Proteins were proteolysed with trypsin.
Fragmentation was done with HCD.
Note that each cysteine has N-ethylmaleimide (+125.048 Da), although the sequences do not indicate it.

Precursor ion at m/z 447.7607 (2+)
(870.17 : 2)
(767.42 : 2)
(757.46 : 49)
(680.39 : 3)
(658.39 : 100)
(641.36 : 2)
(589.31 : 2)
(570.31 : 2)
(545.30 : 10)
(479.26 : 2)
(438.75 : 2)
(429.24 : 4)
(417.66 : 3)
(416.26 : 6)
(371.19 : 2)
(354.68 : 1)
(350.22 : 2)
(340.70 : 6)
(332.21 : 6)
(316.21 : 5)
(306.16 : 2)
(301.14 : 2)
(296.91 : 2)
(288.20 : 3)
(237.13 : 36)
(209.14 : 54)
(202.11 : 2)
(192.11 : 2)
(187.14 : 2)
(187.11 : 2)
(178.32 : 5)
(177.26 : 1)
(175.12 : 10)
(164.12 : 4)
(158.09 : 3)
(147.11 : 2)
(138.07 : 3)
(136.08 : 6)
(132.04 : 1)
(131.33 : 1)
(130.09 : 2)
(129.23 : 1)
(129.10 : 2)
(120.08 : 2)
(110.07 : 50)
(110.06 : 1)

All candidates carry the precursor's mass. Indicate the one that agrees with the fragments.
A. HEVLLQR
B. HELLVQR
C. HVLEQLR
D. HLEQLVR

C: HVLEQLR.

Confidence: confident
Fragment assignments: imm H (110.07), y1-NH3 (158.09), y1 (175.12), a2 (209.14), b2 (237.13), y2 (288.20), b3-H2O (332.21), b3 (350.22), internal LEQ (371.19), y3 (416.26), prec-H2O++ (438.75), b4 (479.26), y4 (545.30), b5-H2O (589.31), y5-NH3 (641.36), y5 (658.39), y6 (757.46)